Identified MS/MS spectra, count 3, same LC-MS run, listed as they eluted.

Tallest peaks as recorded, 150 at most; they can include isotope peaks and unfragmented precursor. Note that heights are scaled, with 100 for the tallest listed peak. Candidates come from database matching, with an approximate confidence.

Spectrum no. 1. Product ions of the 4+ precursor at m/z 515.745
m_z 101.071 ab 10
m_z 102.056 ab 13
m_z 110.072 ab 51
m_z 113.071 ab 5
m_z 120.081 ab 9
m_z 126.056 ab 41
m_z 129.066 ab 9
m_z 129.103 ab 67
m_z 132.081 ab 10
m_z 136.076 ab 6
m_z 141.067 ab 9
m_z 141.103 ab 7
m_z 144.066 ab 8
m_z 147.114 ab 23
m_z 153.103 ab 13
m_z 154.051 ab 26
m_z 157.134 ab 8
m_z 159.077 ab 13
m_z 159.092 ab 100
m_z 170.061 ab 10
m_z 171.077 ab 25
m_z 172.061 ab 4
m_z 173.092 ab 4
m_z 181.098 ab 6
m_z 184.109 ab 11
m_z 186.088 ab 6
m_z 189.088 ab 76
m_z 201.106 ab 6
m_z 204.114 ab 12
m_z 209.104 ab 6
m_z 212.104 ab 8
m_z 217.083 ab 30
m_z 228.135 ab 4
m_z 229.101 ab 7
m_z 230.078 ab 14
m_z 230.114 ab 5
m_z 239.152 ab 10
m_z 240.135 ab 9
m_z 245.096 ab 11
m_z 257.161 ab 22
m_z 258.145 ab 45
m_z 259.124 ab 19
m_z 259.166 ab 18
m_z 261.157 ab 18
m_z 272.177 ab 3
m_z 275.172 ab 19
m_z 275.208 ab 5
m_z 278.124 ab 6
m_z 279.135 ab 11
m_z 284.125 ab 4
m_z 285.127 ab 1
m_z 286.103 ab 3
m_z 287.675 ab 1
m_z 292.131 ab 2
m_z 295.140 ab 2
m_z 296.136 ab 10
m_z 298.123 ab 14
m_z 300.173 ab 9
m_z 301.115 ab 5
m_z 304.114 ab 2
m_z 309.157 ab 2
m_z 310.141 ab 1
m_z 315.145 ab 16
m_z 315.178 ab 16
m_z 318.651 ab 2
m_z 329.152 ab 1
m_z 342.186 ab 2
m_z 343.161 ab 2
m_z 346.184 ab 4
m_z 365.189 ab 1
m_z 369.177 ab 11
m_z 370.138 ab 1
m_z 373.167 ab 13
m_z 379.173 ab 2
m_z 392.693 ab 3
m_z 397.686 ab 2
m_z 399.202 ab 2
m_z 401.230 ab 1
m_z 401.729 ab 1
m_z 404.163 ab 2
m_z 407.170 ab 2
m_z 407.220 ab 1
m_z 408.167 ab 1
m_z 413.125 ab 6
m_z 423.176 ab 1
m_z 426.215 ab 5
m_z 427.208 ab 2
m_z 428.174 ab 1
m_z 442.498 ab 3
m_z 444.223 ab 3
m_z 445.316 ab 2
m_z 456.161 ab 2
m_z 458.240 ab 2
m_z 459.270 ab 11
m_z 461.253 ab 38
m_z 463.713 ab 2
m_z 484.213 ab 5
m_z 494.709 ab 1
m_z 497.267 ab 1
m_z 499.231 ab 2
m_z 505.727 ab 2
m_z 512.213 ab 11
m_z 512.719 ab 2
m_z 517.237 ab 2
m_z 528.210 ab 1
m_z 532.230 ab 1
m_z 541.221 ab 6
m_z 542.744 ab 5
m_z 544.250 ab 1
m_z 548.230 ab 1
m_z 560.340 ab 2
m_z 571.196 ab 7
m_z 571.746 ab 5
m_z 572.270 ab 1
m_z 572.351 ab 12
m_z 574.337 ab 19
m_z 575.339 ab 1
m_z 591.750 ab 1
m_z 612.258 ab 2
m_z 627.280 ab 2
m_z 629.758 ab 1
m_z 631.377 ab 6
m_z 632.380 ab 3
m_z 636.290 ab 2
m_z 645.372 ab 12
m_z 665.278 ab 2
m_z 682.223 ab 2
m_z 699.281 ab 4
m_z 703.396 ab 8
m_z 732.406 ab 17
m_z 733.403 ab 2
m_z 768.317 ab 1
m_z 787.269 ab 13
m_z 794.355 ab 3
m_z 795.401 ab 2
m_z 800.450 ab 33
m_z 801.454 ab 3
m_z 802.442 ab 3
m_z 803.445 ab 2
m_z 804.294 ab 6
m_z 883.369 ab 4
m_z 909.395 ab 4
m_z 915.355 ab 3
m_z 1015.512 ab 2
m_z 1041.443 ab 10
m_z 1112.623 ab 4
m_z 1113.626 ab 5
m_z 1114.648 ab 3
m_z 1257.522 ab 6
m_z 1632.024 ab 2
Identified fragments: 147.11 [y1]; 275.17 [y2]; 461.25 [y3]; 574.34 [y4]; 287.68 [y4++]; 645.37 [y5]; 732.41 [y6]; 217.08 [b2]; 304.11 [b3]; 512.21 [b5]; 787.27 [b7]; 915.36 [b8]; 571.75 [b10++]; 1257.52 [b11]; 129.10 [y1-H2O]; 257.16 [y2-H2O]; 258.15 [y2-NH3]; 444.22 [y3-NH3]; 286.10 [b3-H2O]; 505.73 [b9-H2O++]; 189.09 [a2]; 484.21 [a5]; 212.10 [int ASA-H2O]; 230.11 [int ASA]; 278.12 [int SAH-H2O]; 296.14 [int SAH]; 301.12 [int NDA]; 343.16 [int IND]; 404.16 [int C[Carbamidomethyl]DK]; 413.13 [int HC[Carbamidomethyl]D]; 458.24 [int SALW]; 541.22 [int HC[Carbamidomethyl]DK]; 101.07 [imm(Q)]; 102.06 [imm(E)]; 110.07 [imm(H)]; 159.09 [imm(W)]; 575.34 [y4 isotope]; 733.40 [y6 isotope]
Top candidate: SESAHC[Carbamidomethyl]DKINDASALWQK
Estimated confidence: 99%

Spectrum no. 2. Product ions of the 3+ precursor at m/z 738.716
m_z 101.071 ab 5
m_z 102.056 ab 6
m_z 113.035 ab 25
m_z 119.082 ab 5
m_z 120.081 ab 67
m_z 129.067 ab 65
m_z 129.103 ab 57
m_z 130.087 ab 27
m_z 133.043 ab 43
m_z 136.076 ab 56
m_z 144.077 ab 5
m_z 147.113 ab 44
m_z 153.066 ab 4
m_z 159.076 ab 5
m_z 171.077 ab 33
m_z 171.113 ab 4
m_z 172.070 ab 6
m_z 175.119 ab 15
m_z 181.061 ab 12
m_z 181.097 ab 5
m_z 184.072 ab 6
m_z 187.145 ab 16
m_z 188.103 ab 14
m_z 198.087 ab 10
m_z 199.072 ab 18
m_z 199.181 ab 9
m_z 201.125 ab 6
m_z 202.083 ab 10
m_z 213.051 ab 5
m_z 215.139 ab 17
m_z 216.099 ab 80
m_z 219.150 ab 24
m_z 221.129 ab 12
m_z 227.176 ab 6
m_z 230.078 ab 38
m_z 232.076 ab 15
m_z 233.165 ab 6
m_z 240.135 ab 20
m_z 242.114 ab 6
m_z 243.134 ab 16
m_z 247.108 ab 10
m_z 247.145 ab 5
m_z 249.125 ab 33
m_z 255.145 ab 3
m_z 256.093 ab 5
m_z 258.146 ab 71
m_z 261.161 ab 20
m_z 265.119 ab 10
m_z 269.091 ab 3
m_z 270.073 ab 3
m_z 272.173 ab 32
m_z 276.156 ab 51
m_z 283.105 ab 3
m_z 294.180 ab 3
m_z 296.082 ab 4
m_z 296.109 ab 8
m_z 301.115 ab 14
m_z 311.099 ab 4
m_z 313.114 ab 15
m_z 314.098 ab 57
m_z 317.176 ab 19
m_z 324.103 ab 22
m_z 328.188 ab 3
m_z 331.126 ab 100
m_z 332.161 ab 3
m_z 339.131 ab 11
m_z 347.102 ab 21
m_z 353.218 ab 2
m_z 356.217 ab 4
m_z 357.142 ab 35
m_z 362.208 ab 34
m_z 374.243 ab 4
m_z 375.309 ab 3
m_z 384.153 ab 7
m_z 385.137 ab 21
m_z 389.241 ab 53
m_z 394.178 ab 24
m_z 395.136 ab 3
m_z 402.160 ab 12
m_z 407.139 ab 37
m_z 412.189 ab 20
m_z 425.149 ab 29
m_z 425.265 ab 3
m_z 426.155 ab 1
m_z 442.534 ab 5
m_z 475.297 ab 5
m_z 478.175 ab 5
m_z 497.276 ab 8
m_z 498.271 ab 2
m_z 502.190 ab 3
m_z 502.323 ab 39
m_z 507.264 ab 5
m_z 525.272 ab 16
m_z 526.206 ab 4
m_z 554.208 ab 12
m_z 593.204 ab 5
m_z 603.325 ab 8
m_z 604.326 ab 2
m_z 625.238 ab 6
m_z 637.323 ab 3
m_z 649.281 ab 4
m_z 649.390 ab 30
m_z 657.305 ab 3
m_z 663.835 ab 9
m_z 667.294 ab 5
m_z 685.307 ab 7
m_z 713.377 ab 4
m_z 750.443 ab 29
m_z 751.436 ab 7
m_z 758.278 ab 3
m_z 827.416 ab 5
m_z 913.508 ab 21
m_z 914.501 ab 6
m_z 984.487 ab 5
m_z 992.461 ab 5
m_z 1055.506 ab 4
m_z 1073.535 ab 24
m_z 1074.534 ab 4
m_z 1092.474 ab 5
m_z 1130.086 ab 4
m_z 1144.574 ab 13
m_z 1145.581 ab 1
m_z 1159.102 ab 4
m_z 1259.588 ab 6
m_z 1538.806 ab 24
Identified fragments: 175.12 [y1]; 272.17 [y2]; 498.27 [y4]; 663.84 [y11++]; 713.38 [y12++]; 1538.81 [y13]; 827.42 [y14++]; 984.49 [y17++]; 247.15 [b2]; 255.15 [y2-NH3]; 219.15 [a2]; 102.06 [imm(E)]; 120.08 [imm(F)]
Top candidate: FVADKDLVGSIWNDRPEPR
Estimated confidence: 90%
Likely interfering peptide: TNDAC[Carbamidomethyl]YTFLIEK/2 at m/z 737.85, with 147.11 [y1]; 216.10 [b2]; 276.16 [y2]; 331.13 [b3]; 389.24 [y3]; 402.16 [b4]; 502.32 [y4]; 649.39 [y5]; 750.44 [y6]; 913.51 [y7]; 1073.54 [y8]; 1144.57 [y9]

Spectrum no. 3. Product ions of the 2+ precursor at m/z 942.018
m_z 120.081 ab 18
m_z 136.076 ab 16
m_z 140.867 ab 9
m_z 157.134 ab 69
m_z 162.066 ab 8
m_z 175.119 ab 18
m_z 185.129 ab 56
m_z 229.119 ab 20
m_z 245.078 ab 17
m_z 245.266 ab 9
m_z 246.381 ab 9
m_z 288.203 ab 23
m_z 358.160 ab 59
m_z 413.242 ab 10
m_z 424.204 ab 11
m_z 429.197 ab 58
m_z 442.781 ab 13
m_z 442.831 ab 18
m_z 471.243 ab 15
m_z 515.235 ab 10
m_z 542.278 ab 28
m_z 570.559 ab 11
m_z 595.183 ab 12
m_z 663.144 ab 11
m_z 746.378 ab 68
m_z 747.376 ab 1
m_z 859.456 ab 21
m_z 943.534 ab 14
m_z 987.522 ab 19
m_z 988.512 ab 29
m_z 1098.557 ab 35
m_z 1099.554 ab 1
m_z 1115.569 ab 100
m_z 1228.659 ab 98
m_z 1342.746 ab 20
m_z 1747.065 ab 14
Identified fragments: 175.12 [y1]; 288.20 [y2]; 746.38 [y6]; 859.46 [y7]; 987.52 [y8]; 1115.57 [y9]; 1228.66 [y10]; 185.13 [b2]; 413.24 [b4]; 542.28 [b5]; 1098.56 [y9-NH3]; 157.13 [a2]; 229.12 [int ID]; 245.08 [int DE]; 358.16 [int IDE]; 471.24 [int IIDE]; 747.38 [y6 isotope]; 1099.55 [y9-NH3 isotope]
Top candidate: AIIDELIQQITNNELR
Estimated confidence: 99%

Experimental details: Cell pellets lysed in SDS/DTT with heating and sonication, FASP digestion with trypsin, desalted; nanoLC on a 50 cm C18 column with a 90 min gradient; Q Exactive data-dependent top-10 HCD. Recorded for this sample: material: cell pellet. For digestion, trypsin was used. The data come from Q Exactive.